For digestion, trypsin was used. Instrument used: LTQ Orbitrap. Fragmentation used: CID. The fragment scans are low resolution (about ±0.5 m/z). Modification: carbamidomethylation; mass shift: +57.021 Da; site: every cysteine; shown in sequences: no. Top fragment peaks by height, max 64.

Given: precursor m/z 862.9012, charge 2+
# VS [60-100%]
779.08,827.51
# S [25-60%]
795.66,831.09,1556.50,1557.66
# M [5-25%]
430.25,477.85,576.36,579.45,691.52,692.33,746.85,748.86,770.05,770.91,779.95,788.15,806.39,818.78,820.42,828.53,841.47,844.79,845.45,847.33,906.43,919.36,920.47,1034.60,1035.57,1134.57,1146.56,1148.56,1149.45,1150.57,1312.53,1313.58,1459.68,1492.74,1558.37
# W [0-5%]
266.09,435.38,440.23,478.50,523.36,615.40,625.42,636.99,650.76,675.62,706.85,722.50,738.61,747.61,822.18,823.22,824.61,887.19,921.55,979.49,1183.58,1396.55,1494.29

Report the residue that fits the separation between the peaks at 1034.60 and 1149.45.
Between the peaks lies a gap of 114.85, matching aspartate (D), for which the residue mass is 115.03.

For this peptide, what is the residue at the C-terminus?
Lysine, written K.

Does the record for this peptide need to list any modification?
Yes, it is modified: oxidation on M4.

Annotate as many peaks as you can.
mz,ion
579.45,y5
692.33,y6
820.42,y7
919.36,y8
1034.60,y9
1149.45,y10
1312.53,y11
1459.68,y12
1556.50,y13
779.08,y13++
827.51,y14++
266.09,b3
576.36,b5
806.39,b7
1146.56,b10
788.15,b7-H2O
1035.57,y9 isotope
1313.58,y11 isotope

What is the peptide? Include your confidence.
1. APPM(ox)YDDVQLTAEMK: confident, 99%

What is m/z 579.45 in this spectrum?
Ion y5 is the peak at m/z 579.45: the last 5 residues (TAEMK), charge 1+.

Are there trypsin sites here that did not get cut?
No.

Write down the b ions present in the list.
b3, b5, b7 and b10.

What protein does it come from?
La protein (Tb10.70.5360, Q38C07), residues 163 to 177.